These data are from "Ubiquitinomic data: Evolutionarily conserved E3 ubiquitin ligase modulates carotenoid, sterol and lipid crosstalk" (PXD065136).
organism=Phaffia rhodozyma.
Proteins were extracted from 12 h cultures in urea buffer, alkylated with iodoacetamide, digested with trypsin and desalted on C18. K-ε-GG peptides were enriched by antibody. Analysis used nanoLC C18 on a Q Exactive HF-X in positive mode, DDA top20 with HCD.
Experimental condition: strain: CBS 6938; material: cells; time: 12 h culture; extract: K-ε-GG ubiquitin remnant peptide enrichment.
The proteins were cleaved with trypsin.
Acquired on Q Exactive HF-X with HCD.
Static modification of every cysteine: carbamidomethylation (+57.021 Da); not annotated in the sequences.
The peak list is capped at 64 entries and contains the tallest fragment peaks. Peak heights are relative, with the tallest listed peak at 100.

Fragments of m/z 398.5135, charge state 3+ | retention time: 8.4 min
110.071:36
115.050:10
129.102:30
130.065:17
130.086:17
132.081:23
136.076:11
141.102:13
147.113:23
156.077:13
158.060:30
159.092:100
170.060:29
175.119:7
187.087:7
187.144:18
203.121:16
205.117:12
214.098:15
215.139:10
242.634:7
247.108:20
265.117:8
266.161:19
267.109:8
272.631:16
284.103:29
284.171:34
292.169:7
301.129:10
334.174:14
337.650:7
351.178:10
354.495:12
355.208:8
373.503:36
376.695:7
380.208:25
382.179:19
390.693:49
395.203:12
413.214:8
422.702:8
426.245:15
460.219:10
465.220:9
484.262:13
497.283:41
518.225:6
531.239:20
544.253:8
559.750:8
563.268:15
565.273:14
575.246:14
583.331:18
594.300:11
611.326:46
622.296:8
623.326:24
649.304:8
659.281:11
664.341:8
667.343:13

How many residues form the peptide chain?
Length: 8 residues.

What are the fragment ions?
147.113 (y1); 284.171 (y2); 413.214 (y3); 544.253 (y4); 272.631 (y4^2); 659.281 (y5); 129.102 (y1-H2O); 130.086 (y1-NH3); 266.161 (y2-H2O); 395.203 (y3-H2O); 518.225 (b3-NH3); 265.117 (a2); 110.071 (imm(H)); 136.076 (imm(Y))

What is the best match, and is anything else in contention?
1) EYK[GG]DMEHK (prob. 99%)